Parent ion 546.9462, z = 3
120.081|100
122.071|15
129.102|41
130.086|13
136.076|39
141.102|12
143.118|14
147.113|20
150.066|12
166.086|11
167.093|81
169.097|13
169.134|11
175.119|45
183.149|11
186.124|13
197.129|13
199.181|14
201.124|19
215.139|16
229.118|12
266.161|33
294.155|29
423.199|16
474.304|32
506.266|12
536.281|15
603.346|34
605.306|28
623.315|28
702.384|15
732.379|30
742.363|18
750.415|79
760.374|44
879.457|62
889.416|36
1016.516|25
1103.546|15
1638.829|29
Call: [Carbamidomethyl]-HVELSHEFESLVR
Certainty: moderate
Other contenders: none found
Measured neutral mass: 1637.817 Da
What each peak is: 120.081 (F immonium), 167.093 (a(1)), 175.119 (y(1)), 201.124 (internal LS), 229.118 (internal VE), 266.161 (a(2)), 294.155 (b(2)), 423.199 (b(3)), 474.304 (y(4)), 536.281 (b(4)), 603.346 (y(5)), 605.306 (b(5)-H2O), 623.315 (b(5)), 732.379 (a(6)), 742.363 (b(6)-H2O), 750.415 (y(6)), 760.374 (b(6)), 879.457 (y(7)), 889.416 (b(7)), 1016.516 (y(8)), 1103.546 (y(9)), 1638.829 (precursor)

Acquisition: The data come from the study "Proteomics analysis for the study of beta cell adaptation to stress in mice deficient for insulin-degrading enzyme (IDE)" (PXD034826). Sample origin: Mus musculus. Protease: trypsin. Instrument: timsTOF. Peaks come from MaxQuant's processed lists, in which most multiply charged fragments are given as 1+.